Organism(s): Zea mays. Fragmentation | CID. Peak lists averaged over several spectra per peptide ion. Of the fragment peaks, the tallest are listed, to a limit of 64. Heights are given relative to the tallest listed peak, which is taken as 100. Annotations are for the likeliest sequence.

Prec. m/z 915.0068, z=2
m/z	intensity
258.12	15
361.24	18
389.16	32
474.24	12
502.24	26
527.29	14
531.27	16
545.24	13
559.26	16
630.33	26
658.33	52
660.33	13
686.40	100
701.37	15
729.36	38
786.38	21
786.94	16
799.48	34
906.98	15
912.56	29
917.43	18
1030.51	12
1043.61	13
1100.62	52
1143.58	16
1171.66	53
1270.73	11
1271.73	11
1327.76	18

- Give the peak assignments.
  y3: 361.24
y6: 686.40
y7: 799.48
y8: 912.56
y9: 1043.61
y10: 1100.62
y11: 1171.66
y12: 1270.73
y13: 1327.76
b2: 258.12
b3: 389.16
b4: 502.24
b5: 559.26
b6: 658.33
b7: 729.36
b8: 786.38
b9: 917.43
b10: 1030.51
b11: 1143.58
a4: 474.24
a5: 531.27
a6: 630.33
a7: 701.37
y12 13C: 1271.73

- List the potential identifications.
  #1 WAMLGVAGMLIPEVLTK (0.99)

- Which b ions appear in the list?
  b2, b3, b4, b5, b6, b7, b8, b9, b10 and b11.

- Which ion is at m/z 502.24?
  The peak at m/z 502.24 is the ion b4, which here means the first 4 residues (WAML), charge 1+.